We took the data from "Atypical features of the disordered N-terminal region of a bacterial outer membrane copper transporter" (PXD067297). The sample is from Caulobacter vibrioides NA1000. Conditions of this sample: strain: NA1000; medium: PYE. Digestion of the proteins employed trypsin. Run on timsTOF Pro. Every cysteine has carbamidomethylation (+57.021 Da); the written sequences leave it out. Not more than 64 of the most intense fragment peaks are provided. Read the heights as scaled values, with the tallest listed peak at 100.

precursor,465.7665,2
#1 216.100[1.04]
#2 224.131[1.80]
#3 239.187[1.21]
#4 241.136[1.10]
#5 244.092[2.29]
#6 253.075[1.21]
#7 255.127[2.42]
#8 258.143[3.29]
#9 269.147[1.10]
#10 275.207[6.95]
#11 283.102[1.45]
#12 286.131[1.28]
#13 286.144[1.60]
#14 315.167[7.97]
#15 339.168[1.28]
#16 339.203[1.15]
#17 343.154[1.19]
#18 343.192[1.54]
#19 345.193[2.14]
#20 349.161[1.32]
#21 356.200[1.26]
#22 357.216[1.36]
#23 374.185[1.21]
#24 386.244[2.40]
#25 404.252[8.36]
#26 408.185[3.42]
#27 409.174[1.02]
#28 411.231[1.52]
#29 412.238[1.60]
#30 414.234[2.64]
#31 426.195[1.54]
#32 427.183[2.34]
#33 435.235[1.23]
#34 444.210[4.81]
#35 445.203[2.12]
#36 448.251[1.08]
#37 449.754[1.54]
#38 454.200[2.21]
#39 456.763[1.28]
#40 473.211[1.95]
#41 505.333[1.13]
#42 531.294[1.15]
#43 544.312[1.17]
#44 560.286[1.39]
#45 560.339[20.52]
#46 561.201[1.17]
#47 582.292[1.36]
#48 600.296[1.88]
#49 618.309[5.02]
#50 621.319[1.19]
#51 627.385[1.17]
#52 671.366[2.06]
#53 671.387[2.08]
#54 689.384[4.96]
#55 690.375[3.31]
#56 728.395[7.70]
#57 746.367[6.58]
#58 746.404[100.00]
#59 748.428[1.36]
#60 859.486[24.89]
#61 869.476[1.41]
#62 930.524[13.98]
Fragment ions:
y2+ +KK: 275.207
y3+ +E: 404.252
y5+ +GV: 560.339
y6+ +E: 689.384
y6++: 345.193
y7+ +G: 746.404
y8+ +L: 859.486
y3-H2O+: 386.244
y6-H2O+: 671.366
y7-H2O+: 728.395
precursor-H2O++: 456.763
precursor+: 930.524
int. GEG: 244.092
int. EK: 258.143
int. GVEK: 414.234
Call: ALGEGVEKK
Estimated probability: 99%
Modifications: none
Chemical formula: C40H71N11O14
Monoisotopic mass: 929.5182 Da
Error: +0.3 ppm
From protein: Elongation factor Ts (tsf, B8GWS2)
Protein positions: 289-297
Protein's organism: Caulobacter vibrioides
Observed mass: 929.518 Da
Peptide ends: one end was not made by the enzyme
Residues whose order the peaks leave open: G5-V6